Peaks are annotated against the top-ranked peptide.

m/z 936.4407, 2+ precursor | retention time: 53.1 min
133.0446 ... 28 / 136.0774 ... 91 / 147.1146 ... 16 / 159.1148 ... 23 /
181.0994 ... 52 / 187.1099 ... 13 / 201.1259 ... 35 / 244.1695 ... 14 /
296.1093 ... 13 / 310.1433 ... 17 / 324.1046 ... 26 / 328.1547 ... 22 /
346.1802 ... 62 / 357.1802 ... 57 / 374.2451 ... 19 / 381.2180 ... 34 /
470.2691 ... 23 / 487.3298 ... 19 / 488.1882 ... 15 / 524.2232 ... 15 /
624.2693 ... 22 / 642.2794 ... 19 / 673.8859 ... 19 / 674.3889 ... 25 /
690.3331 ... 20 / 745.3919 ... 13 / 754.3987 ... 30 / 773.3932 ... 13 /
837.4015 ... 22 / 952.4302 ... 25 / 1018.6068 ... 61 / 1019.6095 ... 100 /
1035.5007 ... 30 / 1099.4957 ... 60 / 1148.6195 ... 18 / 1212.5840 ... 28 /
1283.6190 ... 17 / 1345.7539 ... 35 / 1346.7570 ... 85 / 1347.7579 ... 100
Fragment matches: {"147.11": "y1", "159.11": "a2", "187.11": "b2", "244.17": "y2", "642.28": "b7-H2O", "690.33": "y6", "837.40": "y7", "952.43": "y8", "1035.50": "y9-CH4SO", "1099.50": "y9", "1212.58": "y10", "1283.62": "y11"}
First choice: SVGDETAIFDFGNQM(ox)PK
Probability correct: 99%
Close rivals: none
Formula: C81H122N20O29S; Monoisotopic mass: 1870.8407 Da; Precursor mass error: +13.9 ppm; Share of listed intensity explained: 22%; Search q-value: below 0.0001; Protein match: UPF0297 protein KII88_07000 (KII88_07000, A0AB35G033); Position in protein: 2-18; Neutral mass: 1870.867 Da

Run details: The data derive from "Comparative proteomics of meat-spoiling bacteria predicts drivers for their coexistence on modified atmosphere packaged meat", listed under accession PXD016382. Sample conditions: material: bacterial cells; medium: meat simulation medium; time: exponential growth phase. Proteins were digested with trypsin. The mass spectrometer used was Q Exactive HF-X, with HCD as the fragmentation method.